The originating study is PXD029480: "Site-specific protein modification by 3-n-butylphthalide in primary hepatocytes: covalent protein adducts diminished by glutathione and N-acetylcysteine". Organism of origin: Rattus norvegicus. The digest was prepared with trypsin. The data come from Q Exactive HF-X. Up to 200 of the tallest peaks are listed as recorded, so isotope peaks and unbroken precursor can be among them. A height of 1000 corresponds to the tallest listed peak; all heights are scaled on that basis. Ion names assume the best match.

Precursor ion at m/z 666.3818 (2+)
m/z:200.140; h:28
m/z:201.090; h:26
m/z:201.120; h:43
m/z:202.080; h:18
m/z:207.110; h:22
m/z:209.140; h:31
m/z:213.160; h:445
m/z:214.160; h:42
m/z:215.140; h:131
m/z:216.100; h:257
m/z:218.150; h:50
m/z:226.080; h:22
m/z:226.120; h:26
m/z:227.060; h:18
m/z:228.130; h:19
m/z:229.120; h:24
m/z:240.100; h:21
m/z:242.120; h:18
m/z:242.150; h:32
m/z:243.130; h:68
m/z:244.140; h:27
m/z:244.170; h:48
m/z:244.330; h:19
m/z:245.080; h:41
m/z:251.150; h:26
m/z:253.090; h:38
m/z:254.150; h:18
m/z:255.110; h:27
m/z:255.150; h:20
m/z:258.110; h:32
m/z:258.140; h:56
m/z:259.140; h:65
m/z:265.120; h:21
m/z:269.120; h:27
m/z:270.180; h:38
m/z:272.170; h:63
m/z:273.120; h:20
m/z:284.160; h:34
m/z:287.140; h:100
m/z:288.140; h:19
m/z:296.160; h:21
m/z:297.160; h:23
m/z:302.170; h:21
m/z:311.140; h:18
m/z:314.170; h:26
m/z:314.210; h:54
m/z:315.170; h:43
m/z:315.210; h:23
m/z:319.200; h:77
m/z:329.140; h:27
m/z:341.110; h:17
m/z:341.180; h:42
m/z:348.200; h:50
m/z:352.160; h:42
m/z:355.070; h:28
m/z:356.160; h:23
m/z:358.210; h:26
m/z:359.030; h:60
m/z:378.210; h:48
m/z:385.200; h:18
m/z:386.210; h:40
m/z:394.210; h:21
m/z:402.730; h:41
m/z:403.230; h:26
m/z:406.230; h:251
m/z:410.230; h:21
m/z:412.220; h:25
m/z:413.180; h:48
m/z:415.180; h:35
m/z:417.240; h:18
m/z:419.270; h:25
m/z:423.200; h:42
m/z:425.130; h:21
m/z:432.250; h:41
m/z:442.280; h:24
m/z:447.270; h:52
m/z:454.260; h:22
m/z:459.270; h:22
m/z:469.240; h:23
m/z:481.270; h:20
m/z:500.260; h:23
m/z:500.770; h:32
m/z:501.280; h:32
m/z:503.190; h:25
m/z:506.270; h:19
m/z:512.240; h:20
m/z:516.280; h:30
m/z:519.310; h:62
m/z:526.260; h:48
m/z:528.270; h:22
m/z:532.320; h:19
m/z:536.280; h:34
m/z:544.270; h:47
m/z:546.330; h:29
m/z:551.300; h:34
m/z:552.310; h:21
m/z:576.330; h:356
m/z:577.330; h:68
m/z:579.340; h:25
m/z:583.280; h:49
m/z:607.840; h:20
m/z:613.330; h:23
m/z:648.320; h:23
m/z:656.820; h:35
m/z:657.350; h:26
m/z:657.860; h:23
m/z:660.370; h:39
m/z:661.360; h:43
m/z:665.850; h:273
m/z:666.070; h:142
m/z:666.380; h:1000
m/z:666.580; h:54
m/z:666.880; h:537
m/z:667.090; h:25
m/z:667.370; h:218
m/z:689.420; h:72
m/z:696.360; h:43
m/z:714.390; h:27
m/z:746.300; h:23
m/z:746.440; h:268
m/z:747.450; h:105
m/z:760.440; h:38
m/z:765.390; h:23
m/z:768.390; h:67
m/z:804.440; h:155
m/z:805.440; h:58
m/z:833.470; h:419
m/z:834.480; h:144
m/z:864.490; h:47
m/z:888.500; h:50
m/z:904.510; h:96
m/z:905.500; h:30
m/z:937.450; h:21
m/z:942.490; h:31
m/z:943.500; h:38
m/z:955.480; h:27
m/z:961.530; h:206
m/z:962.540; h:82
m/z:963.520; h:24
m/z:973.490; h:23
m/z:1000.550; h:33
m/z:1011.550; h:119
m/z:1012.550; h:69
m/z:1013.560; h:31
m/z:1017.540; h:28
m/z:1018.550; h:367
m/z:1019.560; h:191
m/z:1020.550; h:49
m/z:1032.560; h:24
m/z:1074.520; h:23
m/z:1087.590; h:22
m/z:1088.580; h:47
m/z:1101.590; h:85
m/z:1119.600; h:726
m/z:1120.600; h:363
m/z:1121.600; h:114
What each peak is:
y2	218.150
y3	319.200
y4	406.230
y5	519.310
y6	576.330
y7	689.420
y8	746.440
y9	833.470
y9^2	417.240
y10	904.510
y11	961.530
y11^2	481.270
y12	1018.550
y13	1119.600
b2	213.160
b3	314.210
y2-H2O	200.140
y3-NH3	302.170
y12-H2O	1000.550
y12-H2O^2	500.770
y13-H2O	1101.590
y13-H2O^2	551.300
y14-H2O^2	607.840
precursor^2	666.380
internal-IT	215.140
internal-TGG	216.100
internal-GGAS	273.120
b3 iso1	315.210
y6 iso1	577.330
precursor^2 iso1	666.880
y8 iso1	747.450
y9 iso1	834.480
y11 iso1	962.540
y12 iso1	1019.560
y13 iso1	1120.600
y13 iso2	1121.600
Candidate: VITGGASGLGLSTAK
Match probability: 0.99
Modified residues: none
Formula: C57H102N16O20
Mass error: +2.6 ppm
Intensity explained: 59%
Cleavages seen: 12 of 14
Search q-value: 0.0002
From protein: 3-hydroxyacyl-CoA dehydrogenase type-2 (Hsd17b10, O70351)
Residues: 14-28
Species: Rattus norvegicus
Order not shown by the fragments: V1-I2, A14-K15